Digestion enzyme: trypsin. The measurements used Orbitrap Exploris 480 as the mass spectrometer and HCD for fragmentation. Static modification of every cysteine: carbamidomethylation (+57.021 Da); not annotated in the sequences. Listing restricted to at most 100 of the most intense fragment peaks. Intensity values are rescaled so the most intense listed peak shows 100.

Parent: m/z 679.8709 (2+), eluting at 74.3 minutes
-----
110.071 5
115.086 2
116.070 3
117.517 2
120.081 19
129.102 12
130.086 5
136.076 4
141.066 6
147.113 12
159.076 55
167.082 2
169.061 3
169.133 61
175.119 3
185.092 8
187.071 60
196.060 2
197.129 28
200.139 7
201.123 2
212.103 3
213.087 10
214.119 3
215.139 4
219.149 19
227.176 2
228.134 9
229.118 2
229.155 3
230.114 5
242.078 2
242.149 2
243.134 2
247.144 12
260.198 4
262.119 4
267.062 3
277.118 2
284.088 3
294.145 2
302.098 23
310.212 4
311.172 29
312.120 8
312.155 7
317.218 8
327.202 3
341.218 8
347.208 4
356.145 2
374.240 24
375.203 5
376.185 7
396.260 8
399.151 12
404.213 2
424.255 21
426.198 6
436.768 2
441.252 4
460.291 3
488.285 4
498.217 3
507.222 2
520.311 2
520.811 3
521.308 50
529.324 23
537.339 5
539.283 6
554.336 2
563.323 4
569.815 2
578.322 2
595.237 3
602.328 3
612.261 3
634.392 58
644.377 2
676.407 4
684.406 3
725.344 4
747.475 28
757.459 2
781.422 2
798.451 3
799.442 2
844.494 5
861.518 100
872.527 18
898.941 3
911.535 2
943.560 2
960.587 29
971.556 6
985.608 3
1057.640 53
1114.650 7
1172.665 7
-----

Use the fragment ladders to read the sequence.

At charge 2+, a precursor m/z of 679.8709 gives a neutral mass of 1357.727 Da.

y series (read from the C-terminus; start 19.018, water plus a proton):
y1 147.113: +128.095 = K
y2 260.198: +113.085 = L/I
y3 317.218: +57.020 = G
y4 374.240: +57.022 = G
y5 521.308: +147.068 = F
y6 634.392: +113.084 = L/I
y7 747.475: +113.083 = L/I
y8 861.518: +114.043 = N
y9 960.587: +99.069 = V
y10 1057.640: +97.053 = P
y11 1172.665: +115.025 = D
What remains between the final y ion and the whole peptide (MH+)? 186.07 = maybe W, or A + D, or E + G; order not shown

b-ion series, N-terminus onward, starting at 1.007 (a proton):
b? 187.071: +186.064 = maybe W, or A + D, or E + G; order not shown
b? 302.098: +115.027 = D
b? 399.151: +97.053 = P
b? 498.217: +99.066 = V
b? 612.261: +114.044 = N
b? 725.344: +113.083 = L/I

Putting the steps together: [186.064 Da]DPVNLLFGGLK. This is not a full sequence. L stands for leucine or isoleucine, which have the same mass.

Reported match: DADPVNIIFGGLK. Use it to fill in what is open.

186.064 = DA (calculated 186.064)
Whole peptide: calculated 1357.724 Da, measured 1357.727.

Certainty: 99%
Fragment matches: immonium F = 120.081, y1-18 = 129.102, y1-17 = 130.086, y1 = 147.113, a2 = 159.076, b2-18 = 169.061, int(PV-28) = 169.133, int(DP-28) = 185.092, b2 = 187.071, int(PV) = 197.129, int(NI-28) = 200.139, int(DP) = 213.087, int(VN) = 214.119, int(II) = 227.176, int(NI) = 228.134, y2 = 260.198, int(FGG) = 262.119, b3-18 = 284.088, b3 = 302.098, int(PVN) = 311.172, int(DPV) = 312.155, y3 = 317.218, int(VNI) = 327.202, int(NII) = 341.218, y4 = 374.240, int(IFGG) = 375.203, b4 = 399.151, int(PVNI) = 424.255, int(DPVN) = 426.198, int(NIIF) = 488.285, b5 = 498.217, y10-17^2 = 520.811, y5 = 521.308, y10^2 = 529.324, int(PVNII) = 537.339, y11-17^2 = 578.322, b6-17 = 595.237, b6 = 612.261, y6 = 634.392, int(PVNIIF) = 684.406, b7 = 725.344, y7 = 747.475, y8-17 = 844.494, y8 = 861.518, y9-17 = 943.560, y9 = 960.587, y10 = 1057.640, y11 = 1172.665